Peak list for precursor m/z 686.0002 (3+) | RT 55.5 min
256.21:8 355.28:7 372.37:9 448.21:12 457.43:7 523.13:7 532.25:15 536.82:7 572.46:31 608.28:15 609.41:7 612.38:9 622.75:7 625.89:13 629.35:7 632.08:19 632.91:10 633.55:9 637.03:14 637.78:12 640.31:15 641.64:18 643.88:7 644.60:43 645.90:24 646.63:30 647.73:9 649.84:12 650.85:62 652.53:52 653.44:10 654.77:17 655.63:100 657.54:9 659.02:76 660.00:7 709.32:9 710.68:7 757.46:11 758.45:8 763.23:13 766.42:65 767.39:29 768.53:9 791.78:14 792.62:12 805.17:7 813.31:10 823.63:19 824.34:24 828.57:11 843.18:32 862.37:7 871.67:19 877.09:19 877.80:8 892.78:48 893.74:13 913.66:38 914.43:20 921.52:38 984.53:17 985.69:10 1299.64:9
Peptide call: [Carbamidomethyl]-SKVC[Carbamidomethyl]PKPFAAFGTC[Carbamidomethyl]SWR (45%) or SK[Carbamidomethyl]VC[Carbamidomethyl]PKPFAAFGTC[Carbamidomethyl]SWR (30%)
Same sequence; the site is what is uncertain.
Observed mass: 2054.979 Da
Interpreted peaks (best match):
256.21 b2-NH3
372.37 b3
448.21 y3
457.43 y7 2+
532.25 b4
536.82 b9 2+
572.46 b10 2+
608.28 y4
609.41 y4 isotope
612.38 b5-NH3
629.35 b5
637.03 b11-H2O 2+
645.90 b11 2+
709.32 y5
757.46 b6
763.23 y13 2+
766.42 y6
767.39 y6 isotope
805.17 b14 2+
843.18 y14 2+
892.78 y15 2+
913.66 y7
984.53 y8
985.69 y8 isotope
1299.64 y11

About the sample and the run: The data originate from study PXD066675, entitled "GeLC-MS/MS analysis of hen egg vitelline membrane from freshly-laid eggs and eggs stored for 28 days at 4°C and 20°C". Sample species: Gallus gallus. Sample conditions: strain: Lohmann Tradition laying hens; material: egg vitelline membrane; time: 0 days (freshly laid); treatment: none (freshly laid). Proteins were digested with trypsin. Instrument = LTQ Orbitrap Velos. Expect fragment mass errors of up to 0.5 m/z.